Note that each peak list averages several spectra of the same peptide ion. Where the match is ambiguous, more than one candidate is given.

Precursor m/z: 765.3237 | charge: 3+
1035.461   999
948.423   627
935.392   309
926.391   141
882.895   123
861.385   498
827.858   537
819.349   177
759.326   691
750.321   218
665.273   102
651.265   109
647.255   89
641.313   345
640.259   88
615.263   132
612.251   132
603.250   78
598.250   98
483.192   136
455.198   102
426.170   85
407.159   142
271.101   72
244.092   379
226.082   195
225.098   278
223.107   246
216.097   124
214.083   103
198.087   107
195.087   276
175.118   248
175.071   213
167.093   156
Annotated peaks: y10 1035.461 | y16^2 759.326 | y9 948.423 | y17^2 827.858 | y8 861.385 | b3-H2O 244.092 | y6 641.313 | y19^2 935.392 | internal HS 225.098 | internal HG 195.087 | y1 175.118 | y16-H2O^2 750.321 | b2 175.071 | y17-NH3^2 819.349 | internal HG-CO 167.093 | b4-H2O 407.159 | y19-H2O^2 926.391 | y12^2 615.263 | internal SQ 216.097 | y18-H2O^2 882.895 | internal SQ-H2O 198.087 | b14-NH3^2 665.273 | b6 640.259
Peptide candidates:
1. SSSYSQHGSGSGHSSGYGQHGSR (90%)
Modified residues: none
Elemental formula: C91H132N34O37
Calculated monoisotopic mass: 2292.9493 Da
Species: Homo sapiens
Residues whose order the peaks leave open: S3-Y4, S5-Q6, G8-S11, G12-H13, G16-Y17, G18-S22

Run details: The biological material was derived from Homo sapiens. Precursor fragmentation: HCD.